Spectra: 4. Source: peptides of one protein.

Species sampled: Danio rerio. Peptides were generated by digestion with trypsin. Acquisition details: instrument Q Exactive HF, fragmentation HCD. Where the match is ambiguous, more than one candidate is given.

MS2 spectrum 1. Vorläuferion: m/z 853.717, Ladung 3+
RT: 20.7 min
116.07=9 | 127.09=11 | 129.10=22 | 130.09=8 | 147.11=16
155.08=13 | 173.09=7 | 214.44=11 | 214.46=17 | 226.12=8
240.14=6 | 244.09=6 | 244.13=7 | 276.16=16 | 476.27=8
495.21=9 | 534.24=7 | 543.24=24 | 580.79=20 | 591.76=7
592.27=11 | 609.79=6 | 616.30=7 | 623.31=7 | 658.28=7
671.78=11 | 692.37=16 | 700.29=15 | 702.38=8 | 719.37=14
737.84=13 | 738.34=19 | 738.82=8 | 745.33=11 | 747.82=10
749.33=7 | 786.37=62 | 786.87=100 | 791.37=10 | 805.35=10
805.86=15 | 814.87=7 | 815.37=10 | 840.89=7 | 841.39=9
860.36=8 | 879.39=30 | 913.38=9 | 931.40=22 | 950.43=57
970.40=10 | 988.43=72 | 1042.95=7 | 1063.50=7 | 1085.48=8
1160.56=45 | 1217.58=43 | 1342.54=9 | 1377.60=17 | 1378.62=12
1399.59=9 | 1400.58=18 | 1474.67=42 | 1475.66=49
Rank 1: KDKEDEDAGPPC(cam)GPIAC(cam)NETVEK
Assignment confidence: 0.99
Annotation: 127.09 (internal GP-28); 129.10 (y1-18); 130.09 (y1-17); 147.11 (y1); 155.08 (internal GP); 226.12 (b2-18); 244.09 (internal NE); 244.13 (b2); 276.16 (y2); 476.27 (y4); 534.24 (b10-18(2+)); 543.24 (b10(2+)); 580.79 (y10(2+)); 591.76 (b11(2+)); 616.30 (b5); 671.78 (b12(2+)); 700.29 (b13(2+)); 719.37 (y6); 737.84 (y13(2+)); 738.34 (y13(2+) isotope); 745.33 (b6); 786.37 (y14(2+)); 786.87 (y14(2+) isotope); 805.35 (b15(2+)); 805.86 (y15-18(2+)); 814.87 (y15(2+)); 815.37 (y15(2+) isotope); 840.89 (b16(2+)); 841.39 (y16-18(2+)); 860.36 (b7); 879.39 (y7); 913.38 (b8-18); 931.40 (b8); 950.43 (y8); 970.40 (b9-18); 988.43 (b9); 1063.50 (y9); 1085.48 (b10); 1160.56 (y10); 1217.58 (y11); 1342.54 (b12); 1377.60 (y12); 1399.59 (b13); 1474.67 (y13)

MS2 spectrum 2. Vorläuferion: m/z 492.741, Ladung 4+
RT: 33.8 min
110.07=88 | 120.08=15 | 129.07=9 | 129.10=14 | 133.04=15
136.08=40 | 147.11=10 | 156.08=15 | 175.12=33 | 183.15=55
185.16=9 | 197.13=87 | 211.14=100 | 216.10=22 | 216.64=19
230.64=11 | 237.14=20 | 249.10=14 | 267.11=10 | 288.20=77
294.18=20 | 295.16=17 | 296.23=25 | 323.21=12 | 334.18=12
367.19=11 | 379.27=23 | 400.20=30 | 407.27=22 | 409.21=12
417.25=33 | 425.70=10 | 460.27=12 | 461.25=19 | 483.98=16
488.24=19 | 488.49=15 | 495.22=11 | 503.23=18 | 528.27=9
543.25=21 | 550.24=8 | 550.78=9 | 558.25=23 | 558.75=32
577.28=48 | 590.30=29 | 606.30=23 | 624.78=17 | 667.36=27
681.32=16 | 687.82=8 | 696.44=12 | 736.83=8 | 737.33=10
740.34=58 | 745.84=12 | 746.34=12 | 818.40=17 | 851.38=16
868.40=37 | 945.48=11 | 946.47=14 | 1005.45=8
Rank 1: QLVHELDQHQYC(cam)ELR
Assignment confidence: 0.99
Annotation: 110.07 (Imm-H); 133.04 (Imm-C(cam)); 136.08 (Imm-Y); 175.12 (y1); 230.64 (b4-18(2+)); 237.14 (internal VH); 249.10 (internal HE-18); 267.11 (internal HE); 288.20 (y2); 295.16 (b5-18(2+)); 323.21 (b3-18); 409.21 (b7-18(2+)); 417.25 (y3); 425.70 (y6-18(2+)); 460.27 (b4-18); 461.25 (b4-17); 488.24 (prec-18(4+)); 488.49 (prec-17(4+)); 495.22 (internal HELD); 503.23 (y7(2+)); 543.25 (y12(3+)); 550.78 (b9(2+)); 558.25 (y8-18(2+)); 558.75 (y8-17(2+)); 577.28 (y4); 590.30 (b5-17); 606.30 (b10-17(2+)); 624.78 (y9(2+)); 681.32 (y10(2+)); 687.82 (b11-17(2+)); 736.83 (y11-18(2+)); 737.33 (y11-18(2+) isotope); 740.34 (y5); 745.84 (y11(2+)); 746.34 (y11(2+) isotope); 818.40 (b7-17); 851.38 (y6-17); 868.40 (y6); 945.48 (b8-18); 946.47 (b8-17); 1005.45 (y7)

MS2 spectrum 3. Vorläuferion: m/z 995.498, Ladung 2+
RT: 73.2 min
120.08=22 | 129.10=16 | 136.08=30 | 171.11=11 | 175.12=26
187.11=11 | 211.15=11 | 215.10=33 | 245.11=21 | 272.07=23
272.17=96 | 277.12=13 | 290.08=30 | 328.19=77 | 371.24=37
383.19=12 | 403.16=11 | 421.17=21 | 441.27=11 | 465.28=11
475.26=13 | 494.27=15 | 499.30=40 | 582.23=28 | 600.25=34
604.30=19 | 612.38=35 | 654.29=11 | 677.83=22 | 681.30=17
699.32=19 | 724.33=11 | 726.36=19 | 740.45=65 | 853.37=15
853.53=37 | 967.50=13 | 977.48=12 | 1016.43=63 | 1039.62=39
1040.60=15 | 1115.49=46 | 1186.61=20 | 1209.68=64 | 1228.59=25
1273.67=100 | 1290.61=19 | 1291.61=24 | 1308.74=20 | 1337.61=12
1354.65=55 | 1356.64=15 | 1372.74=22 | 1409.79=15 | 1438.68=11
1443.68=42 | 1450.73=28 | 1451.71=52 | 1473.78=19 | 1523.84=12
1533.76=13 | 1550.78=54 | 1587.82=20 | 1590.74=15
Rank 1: EC(cam)LNTVSM(ox)WIQLQVPR
Assignment confidence: 0.99
Annotation: 175.12 (y1); 272.07 (b2-18); 272.17 (y2); 290.08 (b2); 371.24 (y3); 403.16 (b3); 499.30 (y4); 600.25 (b5-18); 612.38 (y5); 699.32 (b6-18); 740.45 (y6); 853.53 (y7); 1039.62 (y8); 1209.68 (y10-64); 1273.67 (y10); 1308.74 (y11-64); 1372.74 (y11); 1409.79 (y12-64); 1473.78 (y12); 1523.84 (y13-64); 1587.82 (y13)
Likely also present: GLETFSQLVYEDDYGVR [z=2] - 171.11 (b2); 494.27 (y4); 724.33 (y6); 853.37 (y7); 1016.43 (y8); 1228.59 (y10); 1356.64 (y11); 1443.68 (y12)

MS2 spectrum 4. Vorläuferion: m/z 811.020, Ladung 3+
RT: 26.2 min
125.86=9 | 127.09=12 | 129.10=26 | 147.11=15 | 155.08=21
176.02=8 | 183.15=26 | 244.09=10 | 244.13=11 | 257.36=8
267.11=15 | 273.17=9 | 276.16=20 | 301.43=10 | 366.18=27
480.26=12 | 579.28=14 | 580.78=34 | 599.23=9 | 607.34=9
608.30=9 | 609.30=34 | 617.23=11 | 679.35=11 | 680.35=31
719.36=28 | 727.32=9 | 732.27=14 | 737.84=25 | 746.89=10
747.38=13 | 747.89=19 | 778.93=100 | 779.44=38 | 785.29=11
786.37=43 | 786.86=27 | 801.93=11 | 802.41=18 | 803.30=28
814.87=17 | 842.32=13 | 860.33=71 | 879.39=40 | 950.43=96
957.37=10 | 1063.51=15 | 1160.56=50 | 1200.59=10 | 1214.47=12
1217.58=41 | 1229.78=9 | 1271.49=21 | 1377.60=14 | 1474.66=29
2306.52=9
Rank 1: DKEDEDAGPPC(cam)GPIAC(cam)NETVEK
Assignment confidence: 0.99
Annotation: 127.09 (internal GP-28); 129.10 (y1-18); 147.11 (y1); 155.08 (internal GP); 244.09 (internal NE); 244.13 (b2); 276.16 (y2); 580.78 (y10(2+)); 599.23 (b5-18); 609.30 (y11(2+)); 617.23 (b5); 719.36 (y6); 732.27 (b6); 737.84 (y13(2+)); 785.29 (b7-18); 786.37 (y14(2+)); 803.30 (b7); 814.87 (y15(2+)); 842.32 (b8-18); 860.33 (b8); 879.39 (y7); 950.43 (y8); 957.37 (b9); 1063.51 (y9); 1160.56 (y10); 1214.47 (b11); 1217.58 (y11); 1271.49 (b12); 1377.60 (y12); 1474.66 (y13)

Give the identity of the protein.
Proteasome activator complex subunit 1 (psme1, Q9PTH5).

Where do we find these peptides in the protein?
KDKEDEDAGPPCGPIACNETVEK (87-109), DKEDEDAGPPCGPIACNETVEK (88-109), ECLNTVSMWIQLQVPR (123-138), QLVHELDQHQYCELR (196-210).

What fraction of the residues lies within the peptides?
54 out of 248 residues (22%).